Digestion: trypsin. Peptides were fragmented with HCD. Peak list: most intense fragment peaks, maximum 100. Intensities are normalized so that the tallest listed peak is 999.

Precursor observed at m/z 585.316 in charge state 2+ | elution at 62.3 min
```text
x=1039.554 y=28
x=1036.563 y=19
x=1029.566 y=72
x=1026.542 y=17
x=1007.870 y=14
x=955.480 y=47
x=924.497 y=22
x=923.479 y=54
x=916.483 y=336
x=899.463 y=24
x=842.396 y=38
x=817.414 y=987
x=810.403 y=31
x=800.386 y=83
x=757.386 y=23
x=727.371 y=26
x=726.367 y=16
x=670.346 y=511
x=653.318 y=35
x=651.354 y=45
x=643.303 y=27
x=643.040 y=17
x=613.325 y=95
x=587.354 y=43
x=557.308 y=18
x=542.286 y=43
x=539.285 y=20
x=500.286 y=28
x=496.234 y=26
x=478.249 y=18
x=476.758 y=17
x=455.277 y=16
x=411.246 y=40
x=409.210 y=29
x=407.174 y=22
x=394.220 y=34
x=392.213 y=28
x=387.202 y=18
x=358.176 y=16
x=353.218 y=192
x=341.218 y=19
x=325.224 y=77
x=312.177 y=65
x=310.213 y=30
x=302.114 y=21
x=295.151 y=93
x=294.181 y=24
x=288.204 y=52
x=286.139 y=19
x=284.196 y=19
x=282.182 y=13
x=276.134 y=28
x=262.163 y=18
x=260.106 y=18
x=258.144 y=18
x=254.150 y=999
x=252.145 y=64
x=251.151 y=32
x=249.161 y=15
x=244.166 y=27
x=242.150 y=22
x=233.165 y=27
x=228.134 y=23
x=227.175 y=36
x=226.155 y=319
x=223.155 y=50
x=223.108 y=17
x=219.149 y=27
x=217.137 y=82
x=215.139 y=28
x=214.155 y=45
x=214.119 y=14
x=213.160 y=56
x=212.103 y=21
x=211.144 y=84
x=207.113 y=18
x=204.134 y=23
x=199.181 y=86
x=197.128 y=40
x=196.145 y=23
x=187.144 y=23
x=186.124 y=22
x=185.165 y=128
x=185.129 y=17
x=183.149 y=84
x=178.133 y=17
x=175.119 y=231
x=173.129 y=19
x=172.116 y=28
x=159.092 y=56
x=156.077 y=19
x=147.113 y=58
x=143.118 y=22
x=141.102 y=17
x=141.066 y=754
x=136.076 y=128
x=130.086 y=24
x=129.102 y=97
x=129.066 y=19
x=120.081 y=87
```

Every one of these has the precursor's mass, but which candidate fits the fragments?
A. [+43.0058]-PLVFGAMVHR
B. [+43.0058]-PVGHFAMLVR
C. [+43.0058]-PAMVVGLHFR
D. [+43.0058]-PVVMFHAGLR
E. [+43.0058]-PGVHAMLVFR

Chosen: A ([+43.0058]-PLVFGAMVHR).

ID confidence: 0.99
Identified fragments:
mz,ion
175.12,y1
312.18,y2
411.25,y3
542.29,y4
613.33,y5
670.35,y6
817.41,y7
409.21,y7^2+
916.48,y8
1029.57,y9
141.07,b1
254.15,b2
353.22,b3
500.29,b4
557.31,b5
295.15,y2-17
394.22,y3-17
653.32,y6-17
800.39,y7-17
899.46,y8-17
226.16,a2
325.22,a3
129.07,GA internal
185.17,LV-28 internal
213.16,LV internal
260.11,GAM internal
276.13,FGA internal
407.17,FGAM internal
120.08,imm F